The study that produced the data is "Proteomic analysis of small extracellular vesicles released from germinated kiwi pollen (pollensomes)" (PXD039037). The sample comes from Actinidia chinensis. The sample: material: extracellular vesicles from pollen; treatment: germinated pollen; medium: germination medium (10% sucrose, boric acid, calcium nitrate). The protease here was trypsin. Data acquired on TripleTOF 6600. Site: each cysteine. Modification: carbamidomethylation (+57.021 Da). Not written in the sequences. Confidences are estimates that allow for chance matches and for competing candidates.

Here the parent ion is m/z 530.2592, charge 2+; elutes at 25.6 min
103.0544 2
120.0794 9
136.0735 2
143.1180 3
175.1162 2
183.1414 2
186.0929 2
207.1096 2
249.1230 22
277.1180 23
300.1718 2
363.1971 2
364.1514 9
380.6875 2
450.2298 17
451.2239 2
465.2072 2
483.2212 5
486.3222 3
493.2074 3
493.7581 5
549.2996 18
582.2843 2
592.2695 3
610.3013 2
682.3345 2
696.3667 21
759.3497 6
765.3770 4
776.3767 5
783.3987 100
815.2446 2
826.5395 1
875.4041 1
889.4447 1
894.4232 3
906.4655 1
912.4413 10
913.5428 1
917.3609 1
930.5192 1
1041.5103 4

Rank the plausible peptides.
FESFVSSTR
Confidence in the match: 0.99

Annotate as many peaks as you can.
y7 (783.3987), b2 (277.1180), a2 (249.1230), y6 (696.3667), y5 (549.2996), y4 (450.2298), y8 (912.4413), b3 (364.1514), F immonium (120.0794), b4-18 (493.2074), y8-18 (894.4232), y3 (363.1971), y1 (175.1162)

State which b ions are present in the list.
b2 and b3.

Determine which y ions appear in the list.
y1, y3, y4, y5, y6, y7 and y8.

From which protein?
Proteasome subunit alpha type (CEY00_Acc23636, A0A2R6PZT6), residues 176 to 184.

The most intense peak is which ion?
It is y7 at m/z 783.3987: the last 7 residues (SFVSSTR), charge 1+.